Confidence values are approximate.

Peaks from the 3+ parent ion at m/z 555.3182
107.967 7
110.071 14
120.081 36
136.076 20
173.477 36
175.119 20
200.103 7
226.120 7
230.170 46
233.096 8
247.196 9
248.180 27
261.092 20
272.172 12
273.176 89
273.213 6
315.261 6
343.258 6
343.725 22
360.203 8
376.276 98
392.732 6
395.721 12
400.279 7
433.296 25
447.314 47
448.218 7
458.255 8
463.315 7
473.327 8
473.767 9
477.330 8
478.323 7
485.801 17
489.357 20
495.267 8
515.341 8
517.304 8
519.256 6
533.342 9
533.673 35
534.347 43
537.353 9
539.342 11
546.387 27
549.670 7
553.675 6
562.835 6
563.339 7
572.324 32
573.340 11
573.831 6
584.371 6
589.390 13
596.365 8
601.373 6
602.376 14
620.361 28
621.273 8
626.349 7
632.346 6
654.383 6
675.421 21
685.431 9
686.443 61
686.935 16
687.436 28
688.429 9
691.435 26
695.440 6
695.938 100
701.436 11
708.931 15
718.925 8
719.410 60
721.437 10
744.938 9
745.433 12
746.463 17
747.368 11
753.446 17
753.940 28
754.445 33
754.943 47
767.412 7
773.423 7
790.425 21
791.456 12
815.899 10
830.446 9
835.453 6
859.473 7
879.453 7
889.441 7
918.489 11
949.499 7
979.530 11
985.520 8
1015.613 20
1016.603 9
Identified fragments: 120.08 immonium F, 230.17 whole tag, 273.21 a1, 376.28 y1, 447.31 y2, 546.39 y3, 572.32 b4, 675.42 y4, 746.46 y5, 790.43 b6, 918.49 b7
Proposed sequence: (tmt)-AAEAFAQAEVAK(tmt)
Reliability: 0.99
Theoretical neutral mass: 1662.9347 Da | Precursor mass error: -1.1 ppm | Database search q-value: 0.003 | Observed mass: 1662.933 Da

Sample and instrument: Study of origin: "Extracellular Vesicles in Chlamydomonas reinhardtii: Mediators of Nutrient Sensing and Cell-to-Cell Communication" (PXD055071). The sample was sourced from Chlamydomonas reinhardtii. Sample conditions: material: extracellular vesicles from culture medium. Enzyme: trypsin. Spectra were recorded on Orbitrap Fusion using HCD fragmentation.